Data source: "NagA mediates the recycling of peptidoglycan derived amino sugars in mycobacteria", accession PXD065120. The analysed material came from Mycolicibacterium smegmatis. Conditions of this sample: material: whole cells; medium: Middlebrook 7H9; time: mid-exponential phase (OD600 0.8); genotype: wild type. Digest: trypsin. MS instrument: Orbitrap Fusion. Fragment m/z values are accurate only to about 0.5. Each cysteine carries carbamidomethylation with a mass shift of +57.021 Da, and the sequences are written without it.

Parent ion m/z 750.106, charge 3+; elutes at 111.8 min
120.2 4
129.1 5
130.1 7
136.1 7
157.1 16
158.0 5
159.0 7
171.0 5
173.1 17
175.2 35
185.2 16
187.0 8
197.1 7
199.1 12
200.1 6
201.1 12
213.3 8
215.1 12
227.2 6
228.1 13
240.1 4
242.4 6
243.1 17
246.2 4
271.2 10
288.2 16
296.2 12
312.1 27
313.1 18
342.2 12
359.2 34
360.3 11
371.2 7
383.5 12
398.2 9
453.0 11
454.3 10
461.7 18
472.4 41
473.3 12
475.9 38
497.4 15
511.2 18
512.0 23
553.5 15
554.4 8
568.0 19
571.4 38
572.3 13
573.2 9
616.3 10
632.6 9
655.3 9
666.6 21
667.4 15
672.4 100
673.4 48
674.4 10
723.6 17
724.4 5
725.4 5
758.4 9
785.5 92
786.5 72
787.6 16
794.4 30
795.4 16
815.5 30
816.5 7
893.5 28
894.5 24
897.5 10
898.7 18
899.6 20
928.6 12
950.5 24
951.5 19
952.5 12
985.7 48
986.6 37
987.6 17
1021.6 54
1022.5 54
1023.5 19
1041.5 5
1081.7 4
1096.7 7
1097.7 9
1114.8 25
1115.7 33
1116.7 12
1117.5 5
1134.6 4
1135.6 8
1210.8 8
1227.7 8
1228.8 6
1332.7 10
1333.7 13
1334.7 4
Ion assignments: {"175.2": "y1 +R", "288.2": "y2 +L", "359.2": "y3 +A", "472.4": "y4 +L", "571.4": "y5 +V", "672.4": "y6 +T", "785.5": "y7 +L", "898.7": "y8 +I", "985.7": "y9 +S", "1114.8": "y10 +E", "1227.7": "y11 +L", "159.0": "b2 +SA", "794.4": "b9", "893.5": "b10 +V", "950.5": "b11 +G", "475.9": "b11²⁺", "1021.6": "b12 +A", "511.2": "b12²⁺", "1134.6": "b13 +L", "568.0": "b13²⁺", "632.6": "b14²⁺ +E", "271.2": "y2-NH3", "342.2": "y3-NH3", "454.3": "y4-H2O", "1096.7": "y10-H2O", "1097.7": "y10-NH3", "1210.8": "y11-NH3", "723.6": "b16-H2O²⁺ or b8", "360.3": "y3 iso1", "473.3": "y4 iso1", "572.3": "y5 iso1", "673.4": "y6 iso1", "795.4": "b9 iso1", "986.6": "y9 iso1", "1228.8": "y11 iso1"}
Suggested sequence: SALGHSIGAVGALESILTVLALR
Certainty: 99%
Calculated monoisotopic mass: 2247.2951 Da | Share of listed intensity explained: 51% | Backbone bonds with an ion: 15 of 22 | Source protein: 3-oxoacyl-(Acyl-carrier-protein) synthase 1 KasA (kasA, I7FPP0) | Species: Mycolicibacterium smegmatis | Neutral mass: 2247.296 Da